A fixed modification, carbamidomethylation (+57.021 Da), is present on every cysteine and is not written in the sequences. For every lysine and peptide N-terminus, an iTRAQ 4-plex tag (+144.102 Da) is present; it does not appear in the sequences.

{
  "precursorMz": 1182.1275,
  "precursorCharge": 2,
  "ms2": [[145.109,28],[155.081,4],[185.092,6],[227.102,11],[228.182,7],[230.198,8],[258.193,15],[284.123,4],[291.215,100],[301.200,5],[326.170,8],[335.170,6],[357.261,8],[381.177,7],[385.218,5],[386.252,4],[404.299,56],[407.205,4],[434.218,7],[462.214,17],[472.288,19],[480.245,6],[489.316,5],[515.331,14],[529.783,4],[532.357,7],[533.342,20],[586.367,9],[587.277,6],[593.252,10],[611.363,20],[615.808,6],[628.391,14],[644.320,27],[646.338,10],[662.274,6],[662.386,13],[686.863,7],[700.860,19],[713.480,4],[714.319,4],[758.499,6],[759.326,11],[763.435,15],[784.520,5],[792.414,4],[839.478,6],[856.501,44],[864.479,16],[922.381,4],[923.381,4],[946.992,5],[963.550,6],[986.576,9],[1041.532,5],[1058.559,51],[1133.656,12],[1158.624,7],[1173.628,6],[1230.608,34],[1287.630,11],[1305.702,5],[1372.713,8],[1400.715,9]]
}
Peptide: IVDRIDSDGDGLVTTEELK [very strong, 99%]
Mods: only the fixed ones; Calculated monoisotopic mass: 2362.2471 Da; Precursor error: -2.8 ppm; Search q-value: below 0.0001; Residues the ladder does not order: I5-D6, S7-D8, G9-D10
What each peak is:
ion	m/z
y1	291.215
y2	404.299
b8	1058.559
b6	856.501
b10	1230.608
whole tag	145.109
b11++	644.320
y3	533.342
b4-NH3	611.363
b12++	700.860
b3	472.288
y6	864.479
y5	763.435
b1	258.193
b4	628.391
y3-H2O	515.331
y4	662.386
y9	1133.656
b11	1287.630
b12	1400.715
a12	1372.713
a1	230.198
b2	357.261
p-NH3++	1173.628
b10++	615.808
y7	963.550
b6-NH3	839.478
y11	1305.702
internal DRI	385.218
b8-NH3	1041.532

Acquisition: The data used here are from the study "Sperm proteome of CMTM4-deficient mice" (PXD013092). The sample was prepared from Mus musculus. Experimental condition: material: sperm; itraq mix: Cmtm4 knockout and wild type. The protein sample was treated with trypsin for digestion. Instrument = Q Exactive.